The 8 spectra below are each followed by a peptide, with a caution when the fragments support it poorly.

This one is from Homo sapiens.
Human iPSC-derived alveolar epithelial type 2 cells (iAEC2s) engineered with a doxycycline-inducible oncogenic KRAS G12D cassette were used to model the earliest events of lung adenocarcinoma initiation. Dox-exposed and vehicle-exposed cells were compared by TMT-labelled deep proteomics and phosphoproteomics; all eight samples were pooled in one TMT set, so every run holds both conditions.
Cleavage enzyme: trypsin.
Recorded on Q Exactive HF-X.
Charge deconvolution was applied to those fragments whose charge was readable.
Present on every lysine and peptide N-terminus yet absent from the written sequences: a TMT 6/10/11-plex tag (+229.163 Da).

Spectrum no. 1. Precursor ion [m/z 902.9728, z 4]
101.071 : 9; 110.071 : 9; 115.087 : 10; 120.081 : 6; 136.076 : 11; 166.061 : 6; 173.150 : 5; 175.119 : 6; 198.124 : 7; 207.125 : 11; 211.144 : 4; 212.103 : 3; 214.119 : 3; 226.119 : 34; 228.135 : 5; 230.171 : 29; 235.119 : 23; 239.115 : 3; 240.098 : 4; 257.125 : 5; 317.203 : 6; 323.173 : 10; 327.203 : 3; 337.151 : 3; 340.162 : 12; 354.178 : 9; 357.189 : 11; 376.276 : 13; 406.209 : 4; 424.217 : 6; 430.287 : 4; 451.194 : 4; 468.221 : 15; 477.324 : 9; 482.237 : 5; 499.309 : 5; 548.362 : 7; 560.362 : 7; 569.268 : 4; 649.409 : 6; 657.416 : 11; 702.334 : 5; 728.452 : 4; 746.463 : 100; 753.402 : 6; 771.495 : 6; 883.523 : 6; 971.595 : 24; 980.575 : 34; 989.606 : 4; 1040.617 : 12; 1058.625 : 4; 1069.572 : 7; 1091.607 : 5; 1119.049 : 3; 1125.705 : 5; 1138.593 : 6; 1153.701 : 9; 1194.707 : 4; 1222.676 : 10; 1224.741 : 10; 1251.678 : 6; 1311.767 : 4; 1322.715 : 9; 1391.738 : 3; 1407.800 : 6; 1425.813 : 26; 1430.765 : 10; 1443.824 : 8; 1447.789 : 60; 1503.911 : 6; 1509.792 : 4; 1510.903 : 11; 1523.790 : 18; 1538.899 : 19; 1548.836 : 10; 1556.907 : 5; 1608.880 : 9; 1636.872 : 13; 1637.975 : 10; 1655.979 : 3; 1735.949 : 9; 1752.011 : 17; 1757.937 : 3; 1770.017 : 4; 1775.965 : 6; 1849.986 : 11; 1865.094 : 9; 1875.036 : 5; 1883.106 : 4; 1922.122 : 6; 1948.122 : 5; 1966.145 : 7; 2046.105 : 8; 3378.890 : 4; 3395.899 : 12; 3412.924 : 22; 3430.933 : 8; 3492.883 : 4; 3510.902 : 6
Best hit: SIS(+79.97)KDS(+79.97)LASNIVNLTPQNQPHPTATK, 55% or SIS(+79.97)KDSLASNIVNLT(+79.97)PQNQPHPTATK, 20% or SIS(+79.97)KDSLAS(+79.97)NIVNLTPQNQPHPTATK, 20%
Precursor neutral mass: 3607.862 Da
Fragment matches for the first candidate:
- 376.276: y1
- 477.324: y2
- 548.362: y3
- 649.409: y4
- 746.463: y5
- 883.523: y6
- 980.575: y7
- 1222.676: y9
- 1447.789: y11
- 1548.836: y12
- 1775.965: y14
- 1875.036: y15
- 317.203: b1
- 430.287: b2
- 1069.572: b5
- 728.452: y5-H2O
- 1091.607: y8-NH3
- 1430.765: y11-NH3
- 499.309: b3-H3PO4
- 971.595: b5-H3PO4
- 1138.593: b6-H3PO4
- 1251.678: b7-H3PO4
- 1322.715: b8-H3PO4
- 702.334: b8-NH3²⁺
- 1523.790: b10-H3PO4
- 1636.872: b11-H3PO4
- 1735.949: b12-H3PO4
- 1849.986: b13-H3PO4
- 198.124: internal-PQ-CO
- 207.125: internal-PH-CO
- 214.119: internal-VN
- 226.119: internal-PQ
- 228.135: internal-NI
- 235.119: internal-PH
- 327.203: internal-NIV
- 340.162: internal-PQN
- 468.221: internal-PQNQ
- 101.071: immonium Q
- 110.071: immonium H
- 230.171: intact tag

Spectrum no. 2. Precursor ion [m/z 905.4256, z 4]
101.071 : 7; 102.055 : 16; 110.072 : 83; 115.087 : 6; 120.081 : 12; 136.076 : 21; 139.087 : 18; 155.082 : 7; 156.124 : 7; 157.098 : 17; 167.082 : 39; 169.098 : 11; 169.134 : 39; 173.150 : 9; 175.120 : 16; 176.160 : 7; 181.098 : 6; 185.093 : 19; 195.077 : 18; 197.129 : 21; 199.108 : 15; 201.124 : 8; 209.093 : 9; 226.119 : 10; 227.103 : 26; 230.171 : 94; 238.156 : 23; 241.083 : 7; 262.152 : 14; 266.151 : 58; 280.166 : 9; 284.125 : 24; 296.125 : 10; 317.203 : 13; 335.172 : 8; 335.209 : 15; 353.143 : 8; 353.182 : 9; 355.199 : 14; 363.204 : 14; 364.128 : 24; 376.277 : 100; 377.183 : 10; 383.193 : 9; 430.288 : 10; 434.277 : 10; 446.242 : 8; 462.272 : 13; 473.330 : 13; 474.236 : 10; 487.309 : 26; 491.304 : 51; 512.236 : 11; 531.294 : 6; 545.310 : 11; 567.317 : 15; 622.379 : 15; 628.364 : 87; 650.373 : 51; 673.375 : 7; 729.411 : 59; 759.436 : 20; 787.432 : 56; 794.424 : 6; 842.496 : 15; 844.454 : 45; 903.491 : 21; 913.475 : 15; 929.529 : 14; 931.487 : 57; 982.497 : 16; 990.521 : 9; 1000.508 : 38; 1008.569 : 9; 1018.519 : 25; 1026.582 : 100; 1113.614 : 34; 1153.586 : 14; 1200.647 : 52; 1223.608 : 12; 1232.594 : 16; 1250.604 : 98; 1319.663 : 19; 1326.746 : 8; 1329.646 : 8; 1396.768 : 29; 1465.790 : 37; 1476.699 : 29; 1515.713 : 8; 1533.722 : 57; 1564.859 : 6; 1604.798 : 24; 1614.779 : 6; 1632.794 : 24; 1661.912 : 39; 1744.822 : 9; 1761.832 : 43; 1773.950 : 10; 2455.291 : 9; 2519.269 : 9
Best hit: SLGYHGSSYS(+79.97)PEGVEPVS(+79.97)PVSSPSLTHDK, 98%
Calculated monoisotopic mass: 3617.6734 Da
Error: -0.0 ppm
Intensity explained: 75%
Precursor neutral mass: 3617.673 Da
Fragment matches:
- 376.277: y1
- 491.304: y2
- 628.364: y3
- 729.411: y4
- 842.496: y5
- 929.529: y6
- 1026.582: y7
- 1113.614: y8
- 1200.647: y9
- 1396.768: y11
- 317.203: b1
- 430.288: b2
- 487.309: b3
- 650.373: b4
- 787.432: b5
- 844.454: b6
- 931.487: b7
- 1018.519: b8
- 1008.569: y7-H2O
- 1465.790: y12-H3PO4
- 1564.859: y13-H3PO4
- 1661.912: y14-H3PO4
- 913.475: b7-H2O
- 1000.508: b8-H2O
- 1250.604: b10-H3PO4
- 1476.699: b12-H3PO4
- 1533.722: b13-H3PO4
- 1632.794: b14-H3PO4
- 1761.832: b15-H3PO4
- 1515.713: b27-H3PO4²⁺
- 622.379: a4
- 759.436: a5
- 903.491: a7
- 990.521: a8
- 157.098: internal-GV
- 167.082: internal-SP-H2O
- 169.134: internal-PV-CO
- 185.093: internal-SP
- 197.129: internal-PV
- 199.108: internal-PE-CO
- 201.124: internal-SL
- 209.093: internal-PE-H2O
- 227.103: internal-PE
- 284.125: internal-PEG
- 364.128: internal-PVS(+79.97)
- 383.193: internal-PEGV
- 512.236: internal-PEGVE
- 102.055: immonium E
- 110.072: immonium H
- 136.076: immonium Y
- 230.171: intact tag

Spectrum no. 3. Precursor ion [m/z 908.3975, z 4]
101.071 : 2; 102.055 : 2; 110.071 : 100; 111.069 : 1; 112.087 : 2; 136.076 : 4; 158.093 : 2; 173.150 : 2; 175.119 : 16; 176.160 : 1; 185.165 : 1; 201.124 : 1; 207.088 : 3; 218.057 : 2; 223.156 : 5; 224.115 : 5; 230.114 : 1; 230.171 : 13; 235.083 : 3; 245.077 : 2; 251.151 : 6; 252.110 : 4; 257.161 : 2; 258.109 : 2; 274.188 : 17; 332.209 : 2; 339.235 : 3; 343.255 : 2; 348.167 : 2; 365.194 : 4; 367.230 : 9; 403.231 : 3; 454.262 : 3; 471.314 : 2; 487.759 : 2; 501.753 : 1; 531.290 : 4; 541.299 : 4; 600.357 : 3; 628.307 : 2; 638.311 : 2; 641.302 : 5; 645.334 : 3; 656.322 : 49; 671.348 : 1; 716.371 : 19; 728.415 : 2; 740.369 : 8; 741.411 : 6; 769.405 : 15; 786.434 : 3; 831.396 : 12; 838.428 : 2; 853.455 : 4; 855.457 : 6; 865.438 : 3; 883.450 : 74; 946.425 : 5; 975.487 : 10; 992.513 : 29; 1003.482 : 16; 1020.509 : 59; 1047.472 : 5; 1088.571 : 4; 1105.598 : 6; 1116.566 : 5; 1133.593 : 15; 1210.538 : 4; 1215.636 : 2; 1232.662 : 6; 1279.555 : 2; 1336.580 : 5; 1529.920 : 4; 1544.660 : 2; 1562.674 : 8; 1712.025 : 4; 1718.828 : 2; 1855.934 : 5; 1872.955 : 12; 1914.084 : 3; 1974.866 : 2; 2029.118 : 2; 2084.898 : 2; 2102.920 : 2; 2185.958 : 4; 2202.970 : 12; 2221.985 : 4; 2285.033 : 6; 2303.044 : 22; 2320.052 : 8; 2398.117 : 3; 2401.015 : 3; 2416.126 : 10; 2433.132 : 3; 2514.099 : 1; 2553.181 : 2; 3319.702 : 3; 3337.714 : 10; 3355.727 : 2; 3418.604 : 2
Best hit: HSSDINHLVTQGRES(+79.97)PEGS(+79.97)YTDDANQEVR, 85% or HSSDINHLVT(+79.97)QGRESPEGS(+79.97)YTDDANQEVR, 15%
Calculated monoisotopic mass: 3629.5624 Da
Error: -0.4 ppm
Intensity explained: 76%
Precursor neutral mass: 3629.561 Da
Fragment matches for the first candidate:
- 175.119: y1
- 274.188: y2
- 403.231: y3
- 531.290: y4
- 645.334: y5
- 716.371: y6
- 831.396: y7
- 946.425: y8
- 1047.472: y9
- 1210.538: y10
- 367.230: b1
- 454.262: b2
- 541.299: b3
- 656.322: b4
- 769.405: b5
- 883.450: b6
- 1020.509: b7
- 1133.593: b8
- 1232.662: b9
- 158.093: y1-NH3
- 257.161: y2-NH3
- 628.307: y5-NH3
- 1279.555: y11-H3PO4
- 1336.580: y12-H3PO4
- 1562.674: y14-H3PO4
- 638.311: b4-H2O
- 865.438: b6-H2O
- 1003.482: b7-NH3
- 501.753: b7-H2O²⁺
- 1116.566: b8-NH3
- 1215.636: b9-NH3
- 1872.955: b15-H3PO4
- 339.235: a1
- 741.411: a5
- 855.457: a6
- 992.513: a7
- 1105.598: a8
- 201.124: internal-VT
- 223.156: internal-HL-CO
- 224.115: internal-NH-CO
- 230.114: internal-TQ
- 251.151: internal-HL
- 252.110: internal-NH
- 258.109: internal-QE
- 365.194: internal-INH
- 101.071: immonium Q
- 102.055: immonium E
- 110.071: immonium H
- 112.087: immonium R-NH3
- 136.076: immonium Y
- 230.171: intact tag

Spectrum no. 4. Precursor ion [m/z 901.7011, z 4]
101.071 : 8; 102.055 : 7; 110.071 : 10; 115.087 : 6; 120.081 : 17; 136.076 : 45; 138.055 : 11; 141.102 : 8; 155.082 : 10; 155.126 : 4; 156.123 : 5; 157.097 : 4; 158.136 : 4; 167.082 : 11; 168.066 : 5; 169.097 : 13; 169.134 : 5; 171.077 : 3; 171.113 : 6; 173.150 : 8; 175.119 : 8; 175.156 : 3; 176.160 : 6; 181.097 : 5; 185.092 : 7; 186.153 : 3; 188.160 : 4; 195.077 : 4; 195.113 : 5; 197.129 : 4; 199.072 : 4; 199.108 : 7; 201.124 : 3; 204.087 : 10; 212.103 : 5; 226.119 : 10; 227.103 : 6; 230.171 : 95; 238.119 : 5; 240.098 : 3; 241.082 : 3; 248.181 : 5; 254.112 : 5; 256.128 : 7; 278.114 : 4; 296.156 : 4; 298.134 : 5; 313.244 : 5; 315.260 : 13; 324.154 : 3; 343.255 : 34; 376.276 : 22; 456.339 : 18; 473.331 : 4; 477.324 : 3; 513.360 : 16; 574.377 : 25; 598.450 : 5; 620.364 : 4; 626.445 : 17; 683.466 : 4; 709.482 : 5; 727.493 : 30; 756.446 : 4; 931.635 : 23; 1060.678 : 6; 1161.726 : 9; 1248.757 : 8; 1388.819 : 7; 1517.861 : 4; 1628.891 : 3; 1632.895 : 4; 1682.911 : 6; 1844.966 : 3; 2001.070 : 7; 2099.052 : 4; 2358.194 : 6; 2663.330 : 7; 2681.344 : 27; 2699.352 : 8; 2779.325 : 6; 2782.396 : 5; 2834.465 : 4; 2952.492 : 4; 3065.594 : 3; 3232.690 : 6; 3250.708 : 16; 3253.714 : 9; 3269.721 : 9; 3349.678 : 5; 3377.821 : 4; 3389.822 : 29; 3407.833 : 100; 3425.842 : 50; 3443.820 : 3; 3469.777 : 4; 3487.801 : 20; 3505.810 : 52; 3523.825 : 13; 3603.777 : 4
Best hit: LLGLTPPEGGAGDRS(+79.97)EEEAS(+79.97)STEKPTK, 85% or LLGLT(+79.97)PPEGGAGDRSEEEAS(+79.97)STEKPTK, 5%
Calculated monoisotopic mass: 3602.7727 Da
Error: +0.7 ppm
Intensity explained: 33%
Precursor neutral mass: 3602.775 Da
Fragment matches for the first candidate:
- 376.276: y1
- 477.324: y2
- 574.377: y3
- 931.635: y4
- 1060.678: y5
- 1161.726: y6
- 1248.757: y7
- 343.255: b1
- 456.339: b2
- 513.360: b3
- 626.445: b4
- 727.493: b5
- 1388.819: y9-H3PO4
- 1517.861: y10-H3PO4
- 2099.052: y14-H3PO4
- 2779.325: y22-H3PO4
- 709.482: b5-H2O
- 1632.895: b15-H3PO4
- 315.260: a1
- 598.450: a4
- 3603.777: parent
- 324.154: internal-PPE
- 102.055: immonium E
- 230.171: intact tag

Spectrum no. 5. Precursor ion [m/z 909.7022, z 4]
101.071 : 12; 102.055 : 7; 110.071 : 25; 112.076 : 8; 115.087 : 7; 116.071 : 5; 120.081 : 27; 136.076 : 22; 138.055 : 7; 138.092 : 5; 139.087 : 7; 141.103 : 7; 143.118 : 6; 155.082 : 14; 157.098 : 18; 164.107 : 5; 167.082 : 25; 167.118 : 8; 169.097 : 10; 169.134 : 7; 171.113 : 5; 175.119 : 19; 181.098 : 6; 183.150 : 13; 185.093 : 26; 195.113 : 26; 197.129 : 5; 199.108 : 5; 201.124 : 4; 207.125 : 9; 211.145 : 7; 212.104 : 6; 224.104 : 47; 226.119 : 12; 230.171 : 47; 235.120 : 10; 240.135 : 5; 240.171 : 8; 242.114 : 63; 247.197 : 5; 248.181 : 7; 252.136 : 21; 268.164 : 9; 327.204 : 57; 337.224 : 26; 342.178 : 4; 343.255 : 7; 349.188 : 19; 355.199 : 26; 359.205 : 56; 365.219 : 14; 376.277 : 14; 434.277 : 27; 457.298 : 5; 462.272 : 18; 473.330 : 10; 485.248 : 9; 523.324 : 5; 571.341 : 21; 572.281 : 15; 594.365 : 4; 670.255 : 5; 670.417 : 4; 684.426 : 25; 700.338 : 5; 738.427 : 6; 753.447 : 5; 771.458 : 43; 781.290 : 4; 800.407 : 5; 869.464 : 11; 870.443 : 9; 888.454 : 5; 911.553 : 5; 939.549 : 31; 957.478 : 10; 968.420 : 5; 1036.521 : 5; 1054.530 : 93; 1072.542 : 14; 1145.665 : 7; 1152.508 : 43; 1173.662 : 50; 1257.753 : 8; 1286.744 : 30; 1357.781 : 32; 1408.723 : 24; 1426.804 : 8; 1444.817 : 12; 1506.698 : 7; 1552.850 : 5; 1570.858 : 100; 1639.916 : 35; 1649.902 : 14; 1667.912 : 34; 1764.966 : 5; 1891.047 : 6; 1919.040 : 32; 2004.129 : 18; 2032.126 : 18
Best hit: LNNLSPAPHLASGS(+79.97)PPPGLPSGLPSGLQSGS(+79.97)PSR, 90%
Calculated monoisotopic mass: 3634.7749 Da
Error: +1.3 ppm
Intensity explained: 74%
Precursor neutral mass: 3634.780 Da
Fragment matches:
- 175.119: y1
- 359.205: y3
- 670.255: y6
- 968.420: y9
- 1152.508: y11
- 1506.698: y15
- 343.255: b1
- 457.298: b2
- 571.341: b3
- 684.426: b4
- 771.458: b5
- 939.549: b7
- 1173.662: b9
- 1286.744: b10
- 1357.781: b11
- 1444.817: b12
- 342.178: y3-NH3
- 485.248: y5-H3PO4
- 572.281: y6-H3PO4
- 700.338: y7-H3PO4
- 781.290: y7-NH3
- 870.443: y9-H3PO4
- 957.478: y10-H3PO4
- 1054.530: y11-H3PO4
- 1408.723: y15-H3PO4
- 753.447: b5-H2O
- 1426.804: b12-H2O
- 1570.858: b14-H3PO4
- 1667.912: b15-H3PO4
- 1764.966: b16-H3PO4
- 1919.040: b18-H3PO4
- 2032.126: b19-H3PO4
- 911.553: a7
- 1145.665: a9
- 141.103: internal-PA-CO
- 143.118: internal-GL-CO
- 155.082: internal-PG
- 157.098: internal-SP-CO
- 167.082: internal-SP-H2O
- 167.118: internal-PP-CO
- 169.097: internal-PA
- 171.113: internal-GL
- 183.150: internal-LP-CO
- 185.093: internal-SP
- 195.113: internal-PP
- 201.124: internal-LS
- 207.125: internal-PH-CO
- 211.145: internal-LP
- 224.104: internal-PSG-H2O
- 235.120: internal-PH
- 242.114: internal-PSG
- 252.136: internal-PPG
- 268.164: internal-PGL
- 349.188: internal-PPPG
- 355.199: internal-GLPS
- 365.219: internal-PPGL
- 462.272: internal-PPPGL
- 101.071: immonium Q
- 110.071: immonium H
- 230.171: intact tag

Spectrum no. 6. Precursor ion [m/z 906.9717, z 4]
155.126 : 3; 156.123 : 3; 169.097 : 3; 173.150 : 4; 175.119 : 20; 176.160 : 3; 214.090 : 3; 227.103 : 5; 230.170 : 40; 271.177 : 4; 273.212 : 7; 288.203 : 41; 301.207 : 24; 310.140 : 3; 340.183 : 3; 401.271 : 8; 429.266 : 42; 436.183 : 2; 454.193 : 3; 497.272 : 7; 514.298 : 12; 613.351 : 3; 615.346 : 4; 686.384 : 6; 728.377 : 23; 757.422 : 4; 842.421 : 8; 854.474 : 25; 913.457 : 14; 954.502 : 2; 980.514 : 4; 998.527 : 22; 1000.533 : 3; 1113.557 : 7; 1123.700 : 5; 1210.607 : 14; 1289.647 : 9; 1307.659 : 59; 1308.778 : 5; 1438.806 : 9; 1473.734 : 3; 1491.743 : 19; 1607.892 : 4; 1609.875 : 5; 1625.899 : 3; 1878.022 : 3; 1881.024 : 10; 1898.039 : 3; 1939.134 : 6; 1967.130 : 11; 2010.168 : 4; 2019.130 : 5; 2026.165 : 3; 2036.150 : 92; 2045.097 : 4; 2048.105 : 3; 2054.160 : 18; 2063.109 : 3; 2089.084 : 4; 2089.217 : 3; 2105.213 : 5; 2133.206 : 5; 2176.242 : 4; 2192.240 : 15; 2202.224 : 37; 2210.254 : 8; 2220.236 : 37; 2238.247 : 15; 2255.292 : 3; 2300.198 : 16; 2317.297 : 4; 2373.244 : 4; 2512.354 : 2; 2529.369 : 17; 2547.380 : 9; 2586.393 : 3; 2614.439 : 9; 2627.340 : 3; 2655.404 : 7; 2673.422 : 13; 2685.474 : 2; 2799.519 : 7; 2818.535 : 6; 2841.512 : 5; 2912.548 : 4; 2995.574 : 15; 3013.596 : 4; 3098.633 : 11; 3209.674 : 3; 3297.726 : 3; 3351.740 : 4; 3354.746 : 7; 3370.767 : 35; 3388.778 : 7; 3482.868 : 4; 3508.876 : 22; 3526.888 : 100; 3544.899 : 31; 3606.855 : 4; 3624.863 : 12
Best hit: AQPSDNAPAKGNKS(+79.97)PSPPDGSPAATPEIR, 95% or AQPSDNAPAKGNKSPS(+79.97)PPDGSPAATPEIR, 5%
Calculated monoisotopic mass: 3623.8553 Da
Error: +0.6 ppm
Intensity explained: 61%
Precursor neutral mass: 3623.858 Da
Fragment matches for the first candidate:
- 175.119: y1
- 288.203: y2
- 514.298: y4
- 615.346: y5
- 686.384: y6
- 757.422: y7
- 854.474: y8
- 998.527: y10
- 1113.557: y11
- 1210.607: y12
- 1307.659: y13
- 1491.743: y15
- 301.207: b1
- 429.266: b2
- 613.351: b4
- 728.377: b5
- 842.421: b6
- 913.457: b7
- 1438.806: b10
- 1609.875: b12
- 1967.130: b13
- 2627.340: b19
- 271.177: y2-NH3
- 497.272: y4-NH3
- 1289.647: y13-H2O
- 1473.734: y15-H2O
- 2089.084: y19-H3PO4
- 2614.439: y22-H3PO4
- 2685.474: y23-H3PO4
- 2799.519: y24-H3PO4
- 3098.633: y27-H3PO4
- 2036.150: b14-H3PO4
- 2133.206: b15-H3PO4
- 2220.236: b16-H3PO4
- 2300.198: b16-H2O
- 2317.297: b17-H3PO4
- 2529.369: b19-H3PO4
- 2586.393: b20-H3PO4
- 2673.422: b21-H3PO4
- 2841.512: b23-H3PO4
- 2912.548: b24-H3PO4
- 3013.596: b25-H3PO4
- 273.212: a1
- 401.271: a2
- 1939.134: a13
- 3624.863: parent
- 169.097: internal-AP
- 227.103: internal-PE
- 310.140: internal-PPD
- 454.193: internal-PPDGS
- 230.170: intact tag

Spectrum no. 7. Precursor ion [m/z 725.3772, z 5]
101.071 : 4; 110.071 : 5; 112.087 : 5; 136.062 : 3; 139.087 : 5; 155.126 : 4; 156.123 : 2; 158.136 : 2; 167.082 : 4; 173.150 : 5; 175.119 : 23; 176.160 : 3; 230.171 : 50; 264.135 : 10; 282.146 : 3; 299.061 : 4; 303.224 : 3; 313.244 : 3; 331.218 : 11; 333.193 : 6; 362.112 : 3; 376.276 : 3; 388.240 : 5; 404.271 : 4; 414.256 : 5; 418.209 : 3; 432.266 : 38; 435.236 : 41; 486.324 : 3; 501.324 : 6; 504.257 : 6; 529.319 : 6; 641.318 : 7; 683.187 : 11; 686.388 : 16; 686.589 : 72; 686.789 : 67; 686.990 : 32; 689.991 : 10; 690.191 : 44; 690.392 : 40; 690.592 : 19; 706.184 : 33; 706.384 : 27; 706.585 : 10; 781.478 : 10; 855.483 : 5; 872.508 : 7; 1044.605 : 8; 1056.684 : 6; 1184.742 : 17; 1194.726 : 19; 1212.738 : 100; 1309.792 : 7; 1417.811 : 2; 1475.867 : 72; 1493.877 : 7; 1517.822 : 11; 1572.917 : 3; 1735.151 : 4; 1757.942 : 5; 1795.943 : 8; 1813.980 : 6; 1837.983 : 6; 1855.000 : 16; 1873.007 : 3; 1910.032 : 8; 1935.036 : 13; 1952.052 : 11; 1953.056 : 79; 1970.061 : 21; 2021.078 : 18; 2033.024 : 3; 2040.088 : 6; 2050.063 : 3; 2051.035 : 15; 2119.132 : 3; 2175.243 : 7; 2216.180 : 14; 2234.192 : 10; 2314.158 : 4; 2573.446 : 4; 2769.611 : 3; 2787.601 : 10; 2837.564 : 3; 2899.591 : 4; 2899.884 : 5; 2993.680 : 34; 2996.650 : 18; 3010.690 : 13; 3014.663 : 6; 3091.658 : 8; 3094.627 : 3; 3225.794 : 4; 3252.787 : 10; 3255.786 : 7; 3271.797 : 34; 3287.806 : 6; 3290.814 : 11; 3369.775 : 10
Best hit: TTPPTQKPPS(+79.97)PPMSGKGTLGRHS(+79.97)PYR, 95%
Calculated monoisotopic mass: 3621.8501 Da
Error: -0.1 ppm
Intensity explained: 35%
Precursor neutral mass: 3621.850 Da
Fragment matches:
- 175.119: y1
- 435.236: y3
- 331.218: b1
- 432.266: b2
- 529.319: b3
- 855.483: b6
- 1212.738: b7
- 1309.792: b8
- 418.209: y3-NH3
- 504.257: y4-H3PO4
- 641.318: y5-H3PO4
- 1757.942: y14-H3PO4
- 1855.000: y15-H3PO4
- 1952.052: y16-H3PO4
- 414.256: b2-H2O
- 1194.726: b7-H2O
- 1475.867: b10-H3PO4
- 1572.917: b11-H3PO4
- 303.224: a1
- 404.271: a2
- 501.324: a3
- 1184.742: a7
- 362.112: internal-PPS(+79.97)
- 781.478: internal-PPTQK
- 101.071: immonium Q
- 110.071: immonium H
- 112.087: immonium R-NH3
- 230.171: intact tag

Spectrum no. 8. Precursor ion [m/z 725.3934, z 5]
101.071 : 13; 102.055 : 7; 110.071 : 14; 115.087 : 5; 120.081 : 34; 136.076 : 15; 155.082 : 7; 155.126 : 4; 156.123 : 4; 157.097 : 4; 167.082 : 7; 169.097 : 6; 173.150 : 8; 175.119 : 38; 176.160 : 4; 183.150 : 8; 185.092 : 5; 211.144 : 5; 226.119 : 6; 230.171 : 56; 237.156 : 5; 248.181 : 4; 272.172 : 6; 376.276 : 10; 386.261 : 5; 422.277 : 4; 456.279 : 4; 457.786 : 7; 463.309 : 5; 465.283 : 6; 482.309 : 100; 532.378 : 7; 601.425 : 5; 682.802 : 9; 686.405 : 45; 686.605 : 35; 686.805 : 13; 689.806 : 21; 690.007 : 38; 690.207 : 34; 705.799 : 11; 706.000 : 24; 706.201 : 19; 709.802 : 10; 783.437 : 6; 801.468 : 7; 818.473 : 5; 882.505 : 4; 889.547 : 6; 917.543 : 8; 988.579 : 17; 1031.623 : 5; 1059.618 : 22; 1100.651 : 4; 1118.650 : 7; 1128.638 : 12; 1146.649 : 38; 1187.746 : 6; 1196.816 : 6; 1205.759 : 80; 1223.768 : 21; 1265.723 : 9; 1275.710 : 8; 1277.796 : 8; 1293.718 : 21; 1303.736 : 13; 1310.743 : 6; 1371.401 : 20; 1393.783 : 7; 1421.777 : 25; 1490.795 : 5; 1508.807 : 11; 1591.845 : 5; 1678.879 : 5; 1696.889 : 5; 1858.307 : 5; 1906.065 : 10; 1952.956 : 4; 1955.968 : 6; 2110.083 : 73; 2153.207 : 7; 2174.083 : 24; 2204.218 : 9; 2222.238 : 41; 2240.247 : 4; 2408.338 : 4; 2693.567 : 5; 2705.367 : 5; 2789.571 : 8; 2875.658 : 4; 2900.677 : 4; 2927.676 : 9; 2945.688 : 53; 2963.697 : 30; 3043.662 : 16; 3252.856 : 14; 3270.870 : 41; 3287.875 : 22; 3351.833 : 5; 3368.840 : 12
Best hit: SRPFTVAASFQSTSVKS(+79.97)PKTVS(+79.97)PPIR, 85% or SRPFTVAASFQSTSVKS(+79.97)PKT(+79.97)VSPPIR, 10%
Calculated monoisotopic mass: 3621.9294 Da
Error: +0.3 ppm
Intensity explained: 46%
Precursor neutral mass: 3621.931 Da
Fragment matches for the first candidate:
- 175.119: y1
- 482.309: y4
- 1303.736: y9
- 237.156: b2²⁺
- 818.473: b5
- 917.543: b6
- 988.579: b7
- 1059.618: b8
- 1146.649: b9
- 1293.718: b10
- 1421.777: b11
- 1508.807: b12
- 1696.889: b14
- 2153.207: b16
- 465.283: y4-NH3
- 1205.759: y9-H3PO4
- 456.279: b2-NH3
- 1128.638: b9-H2O
- 1275.710: b10-H2O
- 1490.795: b12-H2O
- 1591.845: b13-H2O
- 1678.879: b14-H2O
- 2222.238: b17-H3PO4
- 3043.662: b22-H3PO4
- 889.547: a6
- 1031.623: a8
- 1118.650: a9
- 1265.723: a10
- 1393.783: a11
- 705.799: parent-H3PO4⁵⁺
- 101.071: immonium Q
- 120.081: immonium F
- 230.171: intact tag
- 706.000: parent-H3PO4⁵⁺ iso1
- 706.201: parent-H3PO4⁵⁺ iso2